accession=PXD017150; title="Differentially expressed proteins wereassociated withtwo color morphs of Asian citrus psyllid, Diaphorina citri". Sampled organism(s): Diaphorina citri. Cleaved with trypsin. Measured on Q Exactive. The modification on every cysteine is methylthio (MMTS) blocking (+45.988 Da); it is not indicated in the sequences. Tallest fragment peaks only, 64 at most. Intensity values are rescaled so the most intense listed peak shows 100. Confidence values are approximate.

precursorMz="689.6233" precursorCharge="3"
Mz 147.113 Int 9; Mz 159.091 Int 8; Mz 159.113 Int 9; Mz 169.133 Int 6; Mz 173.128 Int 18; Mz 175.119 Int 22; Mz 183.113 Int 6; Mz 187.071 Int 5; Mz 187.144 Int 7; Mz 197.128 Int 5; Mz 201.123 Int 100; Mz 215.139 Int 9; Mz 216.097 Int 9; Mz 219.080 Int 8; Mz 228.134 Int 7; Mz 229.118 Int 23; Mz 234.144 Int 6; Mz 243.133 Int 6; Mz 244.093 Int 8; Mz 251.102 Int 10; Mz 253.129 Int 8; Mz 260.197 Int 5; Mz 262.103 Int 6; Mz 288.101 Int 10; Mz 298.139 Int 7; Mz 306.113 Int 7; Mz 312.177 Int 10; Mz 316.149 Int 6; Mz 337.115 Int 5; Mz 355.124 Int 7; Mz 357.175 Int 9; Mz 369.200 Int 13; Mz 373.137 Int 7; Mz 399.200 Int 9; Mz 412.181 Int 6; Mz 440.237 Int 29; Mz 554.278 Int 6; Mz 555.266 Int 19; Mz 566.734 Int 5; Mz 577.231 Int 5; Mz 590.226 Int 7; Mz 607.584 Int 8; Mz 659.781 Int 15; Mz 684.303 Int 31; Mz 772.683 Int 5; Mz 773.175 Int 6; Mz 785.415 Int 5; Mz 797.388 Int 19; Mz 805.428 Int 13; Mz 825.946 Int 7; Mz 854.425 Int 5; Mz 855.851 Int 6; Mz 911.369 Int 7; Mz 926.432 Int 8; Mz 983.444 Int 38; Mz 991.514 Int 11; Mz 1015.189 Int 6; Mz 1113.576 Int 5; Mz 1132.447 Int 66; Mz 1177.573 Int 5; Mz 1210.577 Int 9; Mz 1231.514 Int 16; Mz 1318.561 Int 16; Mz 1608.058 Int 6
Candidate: DLQSSSMSVCGEIEDAGHR [very high]
Elemental formula: C80H131N25O33S3
Calculated monoisotopic mass: 2065.8503 Da
Precursor error: -1.1 ppm
Matched intensity: 69%
Cleavages seen: 14 of 18
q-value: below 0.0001
Source protein: dihydropyrimidinase (LOC103509550, A0A1S3D1S6)
Protein positions: 562-580
Peak annotations: y1 at 175.119 | y2 at 312.177 | y3 at 369.200 | y4 at 440.237 | y5 at 555.266 | y6 at 684.303 | y7 at 797.388 | y7++ at 399.200 | y8 at 926.432 | y9 at 983.444 | y10 at 1132.447 | y10++ at 566.734 | y11 at 1231.514 | y12 at 1318.561 | y12++ at 659.781 | y16++ at 855.851 | b2 at 229.118 | b3 at 357.175 | y17-NH3++ at 911.369 | a2 at 201.123 | int. GE at 187.071 | int. EI-CO at 215.139 | int. QS at 216.097 | int. SM at 219.080 | int. EI at 243.133 | int. DAG at 244.093 | int. SSS at 262.103 | int. SSM-H2O at 288.101 | int. SSM at 306.113 | int. EDAG at 373.137